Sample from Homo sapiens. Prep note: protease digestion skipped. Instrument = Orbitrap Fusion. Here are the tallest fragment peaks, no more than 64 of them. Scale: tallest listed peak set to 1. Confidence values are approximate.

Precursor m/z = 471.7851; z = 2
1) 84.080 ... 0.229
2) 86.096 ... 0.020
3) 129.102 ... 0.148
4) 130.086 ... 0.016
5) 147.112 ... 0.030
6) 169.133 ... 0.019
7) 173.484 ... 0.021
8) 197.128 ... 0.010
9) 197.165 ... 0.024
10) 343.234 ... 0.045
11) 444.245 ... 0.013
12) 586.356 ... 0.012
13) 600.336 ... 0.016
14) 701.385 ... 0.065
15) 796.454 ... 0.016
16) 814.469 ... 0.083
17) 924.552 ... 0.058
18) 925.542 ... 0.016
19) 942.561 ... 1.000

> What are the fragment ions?
- 147.11: y1
- 343.23: y3
- 586.36: y5
- 701.39: y6
- 814.47: y7
- 600.34: b5
- 796.45: b7
- 129.10: y1-H2O
- 130.09: y1-NH3
- 942.56: prec
- 84.08: imm. K-NH3
- 86.10: imm. L/I

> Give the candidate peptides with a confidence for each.
KIDDKPVK
Estimated confidence: 99%

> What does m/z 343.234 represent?
The ion y3 gives the peak at m/z 343.234; it corresponds to the last 3 residues (PVK), charge 1+.

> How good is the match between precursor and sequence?
The m/z calculates to 471.7846, so the error is +1.1 ppm.

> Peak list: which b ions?
b5 and b7.